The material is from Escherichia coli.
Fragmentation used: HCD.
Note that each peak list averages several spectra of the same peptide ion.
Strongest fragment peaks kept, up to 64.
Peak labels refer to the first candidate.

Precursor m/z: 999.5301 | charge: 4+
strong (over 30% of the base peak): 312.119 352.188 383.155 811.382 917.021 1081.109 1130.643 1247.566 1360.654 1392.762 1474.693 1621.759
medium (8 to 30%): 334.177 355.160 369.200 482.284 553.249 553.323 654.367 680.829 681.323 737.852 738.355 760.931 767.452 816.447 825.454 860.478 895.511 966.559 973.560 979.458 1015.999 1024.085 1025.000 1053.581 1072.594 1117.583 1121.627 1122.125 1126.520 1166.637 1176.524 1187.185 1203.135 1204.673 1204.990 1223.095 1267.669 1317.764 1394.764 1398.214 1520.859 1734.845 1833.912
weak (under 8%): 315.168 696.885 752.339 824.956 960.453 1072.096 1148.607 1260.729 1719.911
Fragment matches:
369.200: y3
482.284: y4
553.323: y5
654.367: y6
767.452: y7
895.511: y8
966.559: y9
1053.581: y10
1392.762: y13
696.885: y13 2+
1520.859: y14
760.931: y14 2+
824.956: y15 2+
860.478: y16 2+
917.021: y17 2+
973.560: y18 2+
1024.085: y19 2+
1081.109: y20 2+
1130.643: y21 2+
1187.185: y22 2+
1260.729: y23 2+
1204.990: y35 3+
312.119: b3
383.155: b4
681.323: b8
960.453: b11
1176.524: b13
1247.566: b14
1360.654: b15
680.829: b15 2+
816.447: y15-NH3 2+
1072.096: y20-H2O 2+
1072.594: y20-NH3 2+
1121.627: y21-H2O 2+
1122.125: y21-NH3 2+
355.160: a4
315.168: int(VNT)
825.454: y15 2+ isotope
Peptide: Q(pyro)EAALGAGAAHSEALN(deam)FIVNTILAQKPELSAQLTAIGHR
Confidence: 0.70
Close rivals: Q(pyro)EAALGAGAAHSEALNFIVN(deam)TILAQKPELSAQLTAIGHR (prob. 0.25)
Protein: Acetate kinase (ackA, P0A6A3)
Position in protein: 53-91